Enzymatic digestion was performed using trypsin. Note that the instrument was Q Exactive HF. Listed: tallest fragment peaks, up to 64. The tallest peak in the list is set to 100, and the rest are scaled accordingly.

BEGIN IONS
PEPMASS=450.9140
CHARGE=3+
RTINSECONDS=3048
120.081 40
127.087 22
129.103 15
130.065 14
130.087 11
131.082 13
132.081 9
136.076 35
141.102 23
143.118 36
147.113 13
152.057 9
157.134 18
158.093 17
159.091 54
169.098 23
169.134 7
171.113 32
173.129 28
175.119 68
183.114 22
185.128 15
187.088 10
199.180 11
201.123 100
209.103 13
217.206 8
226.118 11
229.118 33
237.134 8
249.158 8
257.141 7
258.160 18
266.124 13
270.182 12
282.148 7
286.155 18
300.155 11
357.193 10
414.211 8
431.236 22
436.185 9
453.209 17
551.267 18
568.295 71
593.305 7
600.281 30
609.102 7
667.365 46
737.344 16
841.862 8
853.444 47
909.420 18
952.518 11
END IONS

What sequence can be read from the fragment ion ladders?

The precursor is at m/z 450.9140, its charge is 3+, and its neutral mass is 1349.720 Da.

y ions in order from the C-terminus, measured from water plus a proton (19.018):
y1 175.119: +156.101 = R
y3 431.236: +256.117 = a mass that would fit Q + Q
y4 568.295: +137.059 = H
y5 667.365: +99.070 = V
y6 853.444: +186.079 = W
y7 952.518: +99.074 = V
Gap between the last y ion and the whole peptide (MH+): 398.21 = an unread stretch

The steps fix (398.21 Da)VWVH(256.117 Da)R, where a mass stands for residues that they leave open.

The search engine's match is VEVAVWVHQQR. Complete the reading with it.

The gap of 398.21 is VEVA, calculated 398.217.
The gap of 256.117 is QQ, calculated 256.117.
The peptide's calculated mass is 1349.720 Da.

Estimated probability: 99%
Annotation: 143.118 -> VA-CO internal | 158.093 -> y1-NH3 | 159.091 -> immonium W | 171.113 -> VA internal | 175.119 -> y1 | 201.123 -> a2 | 229.118 -> b2 | 237.134 -> VH internal | 266.124 -> HQ internal | 270.182 -> VAV internal | 282.148 -> EVA-H2O internal | 286.155 -> y2-NH3 | 300.155 -> EVA internal | 357.193 -> AVW internal | 414.211 -> y3-NH3 | 431.236 -> y3 | 551.267 -> y4-NH3 | 568.295 -> y4 | 667.365 -> y5 | 853.444 -> y6 | 952.518 -> y7